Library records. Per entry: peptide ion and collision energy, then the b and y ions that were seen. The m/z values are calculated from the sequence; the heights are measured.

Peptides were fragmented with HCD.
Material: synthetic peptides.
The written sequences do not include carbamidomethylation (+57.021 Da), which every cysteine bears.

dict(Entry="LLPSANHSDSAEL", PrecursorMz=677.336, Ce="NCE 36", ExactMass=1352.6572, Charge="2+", ms2={132.10: (100, "y(1)"), 227.18: (54, "b(2)"), 564.25: (37, "y(11) 2+"), 758.33: (47, "y(7)"), 872.37: (15, "y(8)"), 943.41: (18, "y(9)"), 1030.44: (33, "y(10)"), 1127.50: (69, "y(11)")})

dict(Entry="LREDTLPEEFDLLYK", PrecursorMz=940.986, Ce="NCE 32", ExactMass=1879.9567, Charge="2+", ms2={147.11: (42, "y(1)"), 270.19: (5, "b(2)"), 310.18: (100, "y(2)"), 399.24: (4, "b(3)"), 413.23: (3, "b(7) 2+"), 423.26: (27, "y(3)"), 477.75: (2, "b(8) 2+"), 514.26: (34, "b(4)"), 528.77: (2, "y(8) 2+"), 536.34: (25, "y(4)"), 542.27: (12, "b(9) 2+"), 615.31: (13, "b(5)"), 615.80: (3, "b(10) 2+"), 651.37: (7, "y(5)"), 673.32: (27, "b(11) 2+"), 684.36: (6, "y(11) 2+"), 728.39: (89, "b(6)"), 729.86: (9, "b(12) 2+"), 786.40: (2, "b(13) 2+"), 798.44: (6, "y(6)"), 825.45: (2, "b(7)"), 867.93: (1, "b(14) 2+"), 884.44: (1, "y(14) 2+"), 927.48: (4, "y(7)"), 954.49: (20, "b(8)"), 1056.52: (3, "y(8)"), 1083.53: (24, "b(9)"), 1153.58: (16, "y(9)"), 1230.60: (6, "b(10)"), 1266.66: (2, "y(10)"), 1345.63: (86, "b(11)"), 1367.71: (4, "y(11)"), 1458.71: (32, "b(12)"), 1571.80: (33, "b(13)"), 1611.78: (2, "y(13)"), 1734.86: (7, "b(14)")})

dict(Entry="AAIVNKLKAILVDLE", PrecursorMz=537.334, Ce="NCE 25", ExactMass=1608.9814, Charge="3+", ms2={143.08: (5, "b(2)"), 148.06: (69, "y(1)"), 256.17: (15, "b(3)"), 261.14: (18, "y(2)"), 355.23: (7, "b(4)"), 376.17: (2, "y(3)"), 419.78: (1, "b(8) 2+"), 455.30: (1, "b(9) 2+"), 469.28: (1, "b(5)"), 475.24: (1, "y(4)"), 511.84: (3, "b(10) 2+"), 568.38: (8, "b(11) 2+"), 588.32: (1, "y(5)"), 597.37: (1, "b(6)"), 617.92: (6, "b(12) 2+"), 628.38: (1, "y(11) 2+"), 675.43: (100, "b(13) 2+"), 677.92: (2, "y(12) 2+"), 710.46: (3, "b(7)"), 731.97: (10, "b(14) 2+"), 734.46: (3, "y(13) 2+"), 769.98: (1, "y(14) 2+"), 838.55: (1, "b(8)"), 909.59: (1, "b(9)"), 1022.67: (1, "b(10)"), 1135.76: (1, "b(11)"), 1349.85: (1, "b(13)")})

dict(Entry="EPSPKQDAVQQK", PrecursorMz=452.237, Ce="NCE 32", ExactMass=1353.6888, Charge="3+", ms2={147.11: (24, "y(1)"), 202.12: (6, "y(3) 2+"), 227.10: (2, "b(2)"), 251.65: (11, "y(4) 2+"), 275.17: (40, "y(2)"), 287.17: (1, "y(5) 2+"), 403.23: (47, "y(3)"), 472.76: (20, "y(8) 2+"), 502.30: (100, "y(4)"), 521.29: (54, "y(9) 2+"), 564.80: (27, "y(10) 2+"), 573.34: (34, "y(5)"), 613.33: (2, "y(11) 2+"), 688.36: (28, "y(6)"), 782.37: (3, "b(7)"), 816.42: (15, "y(7)"), 944.52: (4, "y(8)"), 1041.57: (1, "y(9)")})

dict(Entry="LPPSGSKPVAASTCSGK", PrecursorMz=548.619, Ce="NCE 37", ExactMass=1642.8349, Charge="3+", ms2={147.11: (27, "y(1)"), 211.14: (29, "b(2)"), 291.17: (26, "y(3)"), 451.20: (21, "y(4)"), 552.24: (19, "y(5)"), 639.28: (30, "y(6)"), 710.31: (39, "y(7)"), 717.36: (44, "y(15) 2+"), 781.35: (43, "y(8)"), 880.42: (20, "y(9)"), 977.47: (100, "y(10)")})

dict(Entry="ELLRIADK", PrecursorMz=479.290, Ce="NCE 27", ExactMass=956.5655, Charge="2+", ms2={147.11: (61, "y(1)"), 243.13: (15, "b(2)"), 262.14: (33, "y(2)"), 301.68: (1, "y(5) 2+"), 333.18: (14, "y(3)"), 358.23: (6, "y(6) 2+"), 414.77: (28, "y(7) 2+"), 446.26: (9, "y(4)"), 512.32: (9, "b(4)"), 602.36: (14, "y(5)"), 625.40: (7, "b(5)"), 696.44: (26, "b(6)"), 715.45: (47, "y(6)"), 811.47: (100, "b(7)"), 828.53: (6, "y(7)")})

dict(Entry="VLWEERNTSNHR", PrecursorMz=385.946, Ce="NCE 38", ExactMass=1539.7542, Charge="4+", ms2={156.59: (3, "y(2) 2+"), 175.12: (100, "y(1)"), 213.16: (9, "b(2)"), 213.61: (1, "y(3) 2+"), 257.13: (2, "y(4) 2+"), 312.18: (22, "y(2)"), 364.68: (1, "y(6) 2+"), 426.22: (21, "y(3)"), 442.73: (22, "y(7) 2+"), 507.25: (54, "y(8) 2+"), 513.25: (24, "y(4)"), 558.28: (1, "b(9) 2+"), 571.77: (92, "y(9) 2+"), 614.30: (13, "y(5)"), 615.30: (4, "b(10) 2+"), 664.81: (38, "y(10) 2+"), 728.34: (20, "y(6)")})

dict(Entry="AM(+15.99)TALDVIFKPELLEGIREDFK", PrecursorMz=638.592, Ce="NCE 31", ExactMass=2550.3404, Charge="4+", ms2={147.11: (11, "y(1)"), 219.08: (47, "b(2)"), 294.18: (100, "y(2)"), 320.13: (15, "b(3)"), 391.16: (4, "b(4)"), 432.73: (5, "y(7) 2+"), 482.59: (4, "y(12) 3+"), 574.31: (9, "y(14) 3+"), 610.34: (6, "y(10) 2+"), 612.01: (8, "y(15) 3+"), 645.03: (12, "y(16) 3+"), 683.37: (21, "y(17) 3+"), 718.34: (4, "b(7)"), 721.07: (42, "y(18) 3+"), 723.39: (68, "y(12) 2+"), 723.39: (68, "b(13) 2+"), 744.75: (43, "y(19) 3+"), 778.43: (100, "y(20) 3+"), 787.43: (20, "y(13) 2+"), 860.97: (36, "y(14) 2+"), 917.51: (33, "y(15) 2+"), 967.04: (12, "y(16) 2+"), 993.50: (6, "y(8)"), 1024.56: (25, "y(17) 2+"), 1081.10: (10, "y(18) 2+"), 1106.58: (5, "y(9)"), 1106.59: (5, "b(10)"), 1445.76: (7, "y(12)"), 1445.77: (7, "b(13)")})

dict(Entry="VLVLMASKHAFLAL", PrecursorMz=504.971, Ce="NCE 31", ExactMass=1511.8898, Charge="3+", ms2={132.10: (31, "y(1)"), 203.14: (22, "y(2)"), 213.16: (100, "b(2)"), 312.23: (18, "b(3)"), 316.22: (2, "y(3)"), 425.31: (3, "b(4)"), 463.29: (1, "y(4)"), 490.29: (3, "b(9) 2+"), 525.81: (5, "b(10) 2+"), 544.80: (6, "y(10) 2+"), 599.34: (4, "b(11) 2+"), 601.34: (8, "y(11) 2+"), 650.88: (7, "y(12) 2+"), 671.39: (3, "y(6)"), 707.42: (4, "y(13) 2+"), 799.48: (3, "y(7)"), 1088.59: (10, "y(10)"), 1201.68: (3, "y(11)")})

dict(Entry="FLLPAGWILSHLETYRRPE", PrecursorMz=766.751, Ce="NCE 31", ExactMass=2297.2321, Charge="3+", ms2={148.06: (1, "y(1)"), 245.11: (1, "y(2)"), 261.16: (60, "b(2)"), 374.24: (6, "b(3)"), 401.21: (1, "y(3)"), 411.22: (1, "y(6) 2+"), 471.30: (1, "b(4)"), 532.28: (1, "y(8) 2+"), 542.33: (1, "b(5)"), 599.36: (1, "b(6)"), 600.81: (1, "y(9) 2+"), 644.33: (4, "y(10) 2+"), 700.87: (8, "y(11) 2+"), 757.41: (10, "y(12) 2+"), 785.43: (1, "b(7)"), 821.43: (1, "y(6)"), 850.45: (5, "y(13) 2+"), 878.96: (17, "y(14) 2+"), 914.48: (14, "y(15) 2+"), 963.01: (100, "y(16) 2+"), 1019.55: (14, "y(17) 2+"), 1076.09: (1, "y(18) 2+"), 1076.10: (1, "b(18) 2+")})